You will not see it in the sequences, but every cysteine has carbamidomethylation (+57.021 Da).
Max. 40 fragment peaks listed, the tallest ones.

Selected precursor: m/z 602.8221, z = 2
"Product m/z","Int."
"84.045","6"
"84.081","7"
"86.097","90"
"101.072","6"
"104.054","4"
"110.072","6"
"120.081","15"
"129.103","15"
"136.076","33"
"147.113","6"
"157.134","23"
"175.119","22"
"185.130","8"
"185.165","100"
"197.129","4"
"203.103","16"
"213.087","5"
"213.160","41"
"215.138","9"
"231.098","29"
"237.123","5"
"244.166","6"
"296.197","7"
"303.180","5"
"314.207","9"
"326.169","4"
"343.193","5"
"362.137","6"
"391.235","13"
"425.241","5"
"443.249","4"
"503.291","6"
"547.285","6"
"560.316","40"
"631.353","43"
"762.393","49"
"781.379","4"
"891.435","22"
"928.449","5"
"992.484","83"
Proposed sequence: VITEMAGSIQR
Assignment confidence: very high
Modified residues: none
Chemical formula: C50H89N15O17S
Calculated mass: 1203.6282 Da
Mass error: +1.2 ppm
Matched intensity: 79%
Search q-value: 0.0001
Protein match: Methyl-accepting chemotaxis protein DifA (difA, Q1CXR0)
Position in protein: 160-170
Precursor neutral mass: 1203.630 Da
Order not shown by the fragments: V1-I2, S8-I9
Marked peaks:
84.05 → Imm-E-H2O
86.10 → Imm-L/I
101.07 → Imm-Q
104.05 → Imm-M
175.12 → y1
185.17 → a2
197.13 → int(IT-H2O)
203.10 → int(TE-CO)
213.09 → int(TE-H2O)
213.16 → b2
215.14 → int(IT)
231.10 → int(TE)
296.20 → b3-H2O
303.18 → y2
314.21 → b3
362.14 → int(TEM)
425.24 → b4-H2O
443.25 → b4
503.29 → y4
560.32 → y5
631.35 → y6
762.39 → y7
891.44 → y8
992.48 → y9

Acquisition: Sample source (organism): Myxococcus xanthus DK 1622. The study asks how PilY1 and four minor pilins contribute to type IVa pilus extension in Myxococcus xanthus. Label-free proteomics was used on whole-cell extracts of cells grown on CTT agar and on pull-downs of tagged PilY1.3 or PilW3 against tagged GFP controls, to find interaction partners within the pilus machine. Experimental condition: strain: DK1622 derivative. The digesting enzyme was trypsin. Recorded on Q Exactive.